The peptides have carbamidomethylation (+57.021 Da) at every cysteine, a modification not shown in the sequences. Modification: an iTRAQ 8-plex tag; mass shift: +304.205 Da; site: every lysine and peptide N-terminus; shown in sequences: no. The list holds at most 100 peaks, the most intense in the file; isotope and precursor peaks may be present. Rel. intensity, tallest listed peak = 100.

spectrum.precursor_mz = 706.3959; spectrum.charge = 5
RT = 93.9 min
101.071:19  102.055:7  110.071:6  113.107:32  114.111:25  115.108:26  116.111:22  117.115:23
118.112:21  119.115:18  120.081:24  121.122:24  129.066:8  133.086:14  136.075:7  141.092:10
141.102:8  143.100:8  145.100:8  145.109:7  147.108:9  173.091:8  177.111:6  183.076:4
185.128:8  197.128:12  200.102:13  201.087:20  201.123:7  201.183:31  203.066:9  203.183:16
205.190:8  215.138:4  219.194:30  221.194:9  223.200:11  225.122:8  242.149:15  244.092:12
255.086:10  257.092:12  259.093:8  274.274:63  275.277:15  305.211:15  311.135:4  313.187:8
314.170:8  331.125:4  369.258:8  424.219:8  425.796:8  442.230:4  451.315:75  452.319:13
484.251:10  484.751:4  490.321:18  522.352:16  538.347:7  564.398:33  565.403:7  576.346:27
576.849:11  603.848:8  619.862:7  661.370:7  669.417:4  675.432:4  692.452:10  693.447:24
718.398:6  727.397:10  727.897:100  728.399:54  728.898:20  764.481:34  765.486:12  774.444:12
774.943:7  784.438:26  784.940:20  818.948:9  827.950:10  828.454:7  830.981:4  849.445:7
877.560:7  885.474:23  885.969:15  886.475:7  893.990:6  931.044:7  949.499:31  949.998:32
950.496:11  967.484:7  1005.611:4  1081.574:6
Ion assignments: 451.315 (y1) | 564.398 (y2) | 693.447 (y3) | 764.481 (y4) | 877.560 (y5) | 1005.611 (y6) | 369.258 (b1^2) | 425.796 (b2^2) | 490.321 (b3^2) | 576.346 (b5^2) | 619.862 (b6^2) | 727.897 (b8^2) | 784.438 (b9^2) | 827.950 (b10^2) | 885.474 (b11^2) | 949.499 (b12^2) | 675.432 (y3-18) | 661.370 (b7-18^2) | 818.948 (b10-18^2) | 173.091 (int. AE-28) | 183.076 (int. AE-18) | 185.128 (int. IA) | 200.102 (int. QA) | 201.087 (int. AE) | 201.123 (int. LS) | 203.066 (int. DS) | 242.149 (int. QI) | 244.092 (int. DQ) | 313.187 (int. QIA) | 314.170 (int. IAE) | 331.125 (int. SDQ) | 442.230 (int. QIAE) | 101.071 (immonium Q) | 102.055 (immonium E) | 305.211 (cleaved tag) | 113.107 (reporter ion) | 114.111 (reporter ion) | 115.108 (reporter ion) | 116.111 (reporter ion) | 117.115 (reporter ion) | 118.112 (reporter ion) | 119.115 (reporter ion) | 121.122 (reporter ion) | 452.319 (y1+i) | 565.403 (y2+i) | 576.849 (b5^2+i) | 728.399 (b8^2+i) | 728.898 (b8^2+2i) | 765.486 (y4+i) | 784.940 (b9^2+i) | 828.454 (b10^2+i) | 885.969 (b11^2+i) | 886.475 (b11^2+2i) | 949.998 (b12^2+i) | 950.496 (b12^2+2i)
Assignment: KLEGDSTDLSDQIAELQAQIAELK (prob. 0.99)
Elemental formula: C132[13C]21H259N38[15N]3O52 | Calculated mass: 3526.9498 Da | Precursor mass error: -1.9 ppm | Share of listed intensity explained: 67% | Bonds covered: 16 of 23 | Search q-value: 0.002 | Protein: Myosin-9 (MYH9, P35579) | Measured neutral mass: 3526.943 Da | Residues the ladder does not order: G4-D5, T7-D8, I13-A18

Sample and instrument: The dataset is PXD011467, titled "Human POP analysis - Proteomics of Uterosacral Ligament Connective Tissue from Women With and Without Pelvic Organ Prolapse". Sample organism: Homo sapiens. Sample details: material: uterosacral ligament connective tissue. Digest: trypsin. The data come from Q Exactive.